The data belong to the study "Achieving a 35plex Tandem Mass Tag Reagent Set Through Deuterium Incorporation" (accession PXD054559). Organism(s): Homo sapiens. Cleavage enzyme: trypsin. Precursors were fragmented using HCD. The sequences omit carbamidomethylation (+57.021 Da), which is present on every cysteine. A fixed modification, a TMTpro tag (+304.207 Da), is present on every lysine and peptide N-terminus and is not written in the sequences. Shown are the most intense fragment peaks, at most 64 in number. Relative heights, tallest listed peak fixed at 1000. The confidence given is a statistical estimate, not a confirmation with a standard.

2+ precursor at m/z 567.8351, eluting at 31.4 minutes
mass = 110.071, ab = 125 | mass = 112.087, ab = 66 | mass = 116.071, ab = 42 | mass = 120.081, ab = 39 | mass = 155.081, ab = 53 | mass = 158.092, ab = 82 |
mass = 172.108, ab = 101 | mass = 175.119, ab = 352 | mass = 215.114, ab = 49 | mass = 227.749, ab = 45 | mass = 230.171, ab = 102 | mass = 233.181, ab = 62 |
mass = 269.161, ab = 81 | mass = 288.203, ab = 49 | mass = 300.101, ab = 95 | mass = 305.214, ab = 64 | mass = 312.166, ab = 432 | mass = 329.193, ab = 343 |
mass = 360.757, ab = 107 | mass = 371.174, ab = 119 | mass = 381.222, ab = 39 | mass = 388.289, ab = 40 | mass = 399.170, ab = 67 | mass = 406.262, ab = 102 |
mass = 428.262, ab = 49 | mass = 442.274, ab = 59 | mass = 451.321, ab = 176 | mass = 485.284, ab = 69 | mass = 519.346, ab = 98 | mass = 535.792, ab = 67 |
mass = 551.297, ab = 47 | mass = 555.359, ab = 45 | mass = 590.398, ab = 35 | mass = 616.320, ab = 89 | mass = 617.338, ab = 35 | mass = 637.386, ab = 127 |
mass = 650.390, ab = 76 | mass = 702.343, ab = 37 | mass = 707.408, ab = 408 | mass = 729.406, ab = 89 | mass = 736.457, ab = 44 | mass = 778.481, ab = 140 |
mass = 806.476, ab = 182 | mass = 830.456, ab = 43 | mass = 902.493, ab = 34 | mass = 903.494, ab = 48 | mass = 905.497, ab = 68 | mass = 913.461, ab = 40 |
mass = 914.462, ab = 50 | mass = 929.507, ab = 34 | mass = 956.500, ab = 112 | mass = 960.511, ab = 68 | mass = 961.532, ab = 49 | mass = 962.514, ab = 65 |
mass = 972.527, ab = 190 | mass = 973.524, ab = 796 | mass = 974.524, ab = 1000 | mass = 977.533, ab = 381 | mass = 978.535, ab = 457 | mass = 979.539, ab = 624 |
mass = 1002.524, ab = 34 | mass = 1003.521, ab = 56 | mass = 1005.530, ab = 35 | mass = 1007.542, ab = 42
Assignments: 175.119 -> y1 +R; 329.193 -> y3 +PG; 428.262 -> y4 +V; 485.284 -> y5 +G; 616.320 -> y6 +M; 729.406 -> y7 +L; 406.262 -> b1 +T; 519.346 -> b2 +L; 650.390 -> b3 +M; 707.408 -> b4 +G; 806.476 -> b5 +V; 158.092 -> y1-NH3; 215.114 -> y2-NH3; 312.166 -> y3-NH3; 778.481 -> a5; 112.087 -> imm. R-NH3; 305.214 -> intact tag
Best candidate: TLMGVPGR
Certainty: very strong, 99%
Mods: only the fixed ones
Monoisotopic mass: 1133.6552 Da
Precursor mass error: +0.4 ppm
Share of listed intensity explained: 31%
Backbone bonds with an ion: 6 of 7
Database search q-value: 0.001
Taxon: Homo sapiens